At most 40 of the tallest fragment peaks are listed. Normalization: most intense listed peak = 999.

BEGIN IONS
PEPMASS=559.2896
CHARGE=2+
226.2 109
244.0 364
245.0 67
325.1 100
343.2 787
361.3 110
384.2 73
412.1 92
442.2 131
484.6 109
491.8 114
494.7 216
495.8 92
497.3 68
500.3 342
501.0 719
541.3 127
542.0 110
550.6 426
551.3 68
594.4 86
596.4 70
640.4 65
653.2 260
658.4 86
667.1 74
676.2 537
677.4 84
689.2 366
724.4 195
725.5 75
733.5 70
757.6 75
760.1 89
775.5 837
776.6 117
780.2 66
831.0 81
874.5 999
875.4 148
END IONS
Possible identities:
  NEVVSEVVDK (confident)
PTMs: none; Molecular formula: C47H80N12O19; Precursor mass error: -1.4 ppm; Share of listed intensity explained: 57%; Bonds covered: 5 of 9; Residues the ladder does not order: N1-E2, S5-E6, V8-K10
What each peak is: 361.3 [y3], 676.2 [y6], 775.5 [y7], 874.5 [y8], 244.0 [b2], 343.2 [b3], 442.2 [b4], 658.4 [b6], 226.2 [b2-H2O], 325.1 [b3-H2O], 640.4 [b6-H2O], 550.6 [prec-H2O^2], 677.4 [y6+i], 776.6 [y7+i], 875.4 [y8+i]

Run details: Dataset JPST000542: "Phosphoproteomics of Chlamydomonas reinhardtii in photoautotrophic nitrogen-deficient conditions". The sample: organism: Chlamydomonas reinhardtii; material: cells; genotype: wild type; medium: photoautotrophic, nitrogen-deficient, air with 5% CO2. Proteins were cut into peptides with trypsin. MS/MS acquired on LTQ Orbitrap. Expect fragment mass errors of up to 0.5 m/z.